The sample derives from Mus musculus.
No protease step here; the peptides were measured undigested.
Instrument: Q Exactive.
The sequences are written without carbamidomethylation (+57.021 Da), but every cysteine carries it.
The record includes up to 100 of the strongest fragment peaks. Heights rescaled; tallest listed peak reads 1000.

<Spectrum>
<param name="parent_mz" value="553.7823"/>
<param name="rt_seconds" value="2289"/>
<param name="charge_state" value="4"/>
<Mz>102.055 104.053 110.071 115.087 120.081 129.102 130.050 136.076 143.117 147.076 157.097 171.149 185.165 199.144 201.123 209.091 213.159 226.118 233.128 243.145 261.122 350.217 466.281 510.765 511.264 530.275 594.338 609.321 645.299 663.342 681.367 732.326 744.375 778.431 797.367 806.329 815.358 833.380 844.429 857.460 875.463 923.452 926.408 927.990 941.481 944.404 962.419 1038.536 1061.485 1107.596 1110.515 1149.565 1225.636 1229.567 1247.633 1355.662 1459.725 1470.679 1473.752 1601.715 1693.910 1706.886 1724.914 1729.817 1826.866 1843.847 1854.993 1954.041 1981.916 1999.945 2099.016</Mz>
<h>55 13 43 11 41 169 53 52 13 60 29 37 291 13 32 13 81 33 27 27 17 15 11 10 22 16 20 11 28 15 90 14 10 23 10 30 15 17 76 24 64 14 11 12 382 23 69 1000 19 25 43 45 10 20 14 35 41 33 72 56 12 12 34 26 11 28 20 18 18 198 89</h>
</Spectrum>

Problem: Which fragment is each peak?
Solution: 466.281 [y3 +KRY]; 594.338 [y4 +Q]; 681.367 [y5 +S]; 844.429 [y6 +Y]; 941.481 [y7 +P]; 1038.536 [y8 +P]; 1355.662 [y11 +STE]; 1470.679 [y12 +D]; 1601.715 [y13 +M]; 1729.817 [y14 +K]; 1843.847 [y15 +N]; 1999.945 [y17 +GV]; 2099.016 [y18 +V]; 213.159 [b2 +IV]; 857.460 [b8]; 510.765 [y8-H2O^2]; 511.264 [y8-NH3^2]; 1149.565 [y9-H2O]; 1981.916 [y17-H2O]; 185.165 [a2]; 129.102 [int VG-CO]; 157.097 [int VG]; 233.128 [int PY-CO]; 243.145 [int NK]; 261.122 [int PY]; 102.055 [imm. E]; 104.053 [imm. M]; 136.076 [imm. Y]

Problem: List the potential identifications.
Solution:
1) IVGVNKMDSTEPPYSQKRY - 0.99